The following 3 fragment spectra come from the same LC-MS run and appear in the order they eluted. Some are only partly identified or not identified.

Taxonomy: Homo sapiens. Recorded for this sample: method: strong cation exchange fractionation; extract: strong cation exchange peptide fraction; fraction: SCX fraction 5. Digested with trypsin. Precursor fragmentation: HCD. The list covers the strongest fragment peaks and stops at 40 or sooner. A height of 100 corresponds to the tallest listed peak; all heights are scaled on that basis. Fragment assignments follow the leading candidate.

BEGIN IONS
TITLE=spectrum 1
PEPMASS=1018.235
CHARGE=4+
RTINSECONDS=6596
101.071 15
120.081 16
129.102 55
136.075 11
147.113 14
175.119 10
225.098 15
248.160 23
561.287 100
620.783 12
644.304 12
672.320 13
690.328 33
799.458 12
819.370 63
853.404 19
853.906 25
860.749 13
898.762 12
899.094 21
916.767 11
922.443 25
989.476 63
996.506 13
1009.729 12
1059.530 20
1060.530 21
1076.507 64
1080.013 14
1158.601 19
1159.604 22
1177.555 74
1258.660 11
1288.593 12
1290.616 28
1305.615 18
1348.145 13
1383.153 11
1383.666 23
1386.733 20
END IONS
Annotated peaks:
147.11,y1 +K
248.16,y2 +T
561.29,y5 +PSE
690.33,y6 +E
819.37,y7 +E
989.48,y9 +GI
1076.51,y10 +S
1177.56,y11 +T
1305.62,y12 +Q
799.46,b7
1258.66,b11
996.51,b17^2+
1290.62,b22^2+
860.75,b22^3+
898.76,b23^3+ +N
1383.15,b24^2+ +A
922.44,b24^3+
129.10,y1-H2O
672.32,y6-H2O
1288.59,y12-NH3
644.30,y12-H2O^2+
101.07,immonium Q
120.08,immonium F
899.09,b23^3+ iso1
1383.67,b24^2+ iso1
Sequence: KVDLETLKEDSEFTKVEMDNLDNAQTSGIEEPSETK [0.90]

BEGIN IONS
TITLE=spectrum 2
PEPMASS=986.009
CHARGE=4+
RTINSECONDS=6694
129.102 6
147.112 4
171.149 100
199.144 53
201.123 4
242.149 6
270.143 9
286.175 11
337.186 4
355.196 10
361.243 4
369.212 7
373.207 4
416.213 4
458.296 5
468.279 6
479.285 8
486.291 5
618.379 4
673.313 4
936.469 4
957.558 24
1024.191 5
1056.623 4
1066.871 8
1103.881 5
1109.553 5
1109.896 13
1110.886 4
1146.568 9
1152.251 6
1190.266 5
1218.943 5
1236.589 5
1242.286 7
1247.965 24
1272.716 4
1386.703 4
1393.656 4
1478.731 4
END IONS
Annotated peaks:
147.11,y1 +K
361.24,y3 +TL
618.38,y5 +KE
957.56,y8 +PLE
479.29,y8^2+
1056.62,y9 +V
1478.73,y24^2+
1066.87,y26^3+ +EI
1109.55,y27^3+ +Q
1152.25,y28^3+ +Q
1218.94,y30^3+ +SL
1247.97,y31^3+ +S
199.14,b2 +VV
286.18,b3 +S
373.21,b4 +S
486.29,b5 +L
129.10,y1-H2O
355.20,b4-H2O
468.28,b5-H2O
171.15,a2
458.30,a5
201.12,int. SL
242.15,int. LQ
416.21,int. SSLQ
1109.90,y27^3+ iso1
Sequence: VVSSLQQEIWEEEDLNRKEIQDSQVPLEKETLK selected as M+1 [0.80]

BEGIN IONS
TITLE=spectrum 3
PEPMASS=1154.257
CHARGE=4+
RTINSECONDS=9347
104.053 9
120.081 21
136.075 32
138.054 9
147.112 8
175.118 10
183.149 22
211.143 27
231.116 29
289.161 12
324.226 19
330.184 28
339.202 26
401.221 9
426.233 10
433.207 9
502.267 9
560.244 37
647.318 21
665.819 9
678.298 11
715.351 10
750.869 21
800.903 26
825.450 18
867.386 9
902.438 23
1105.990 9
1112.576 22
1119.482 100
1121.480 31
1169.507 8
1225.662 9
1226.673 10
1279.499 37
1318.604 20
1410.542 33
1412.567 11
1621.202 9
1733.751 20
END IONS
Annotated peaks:
175.12,y1 +R
289.16,y2 +N
678.30,y5 +C(+57.02)QT
1119.48,y9
560.24,y9^2+
1410.54,y11 +MC(+57.02)
867.39,y14^2+ +PLI
231.12,b2 +MV
330.18,b3 +V
401.22,b4 +A
502.27,b5 +T
647.32,b6-H2O
183.15,int. PI-CO
211.14,int. PI
324.23,int. PLI
339.20,int. QPI
426.23,int. PIQS
433.21,int. SPTF
104.05,immonium M
120.08,immonium F
136.08,immonium Y
Sequence: MVVATYTC(+57.02)DQC(+57.02)GAETYQPIQSPTFMPLIMC(+57.02)PSQEC(+57.02)QTNR selected as M+1 [0.85]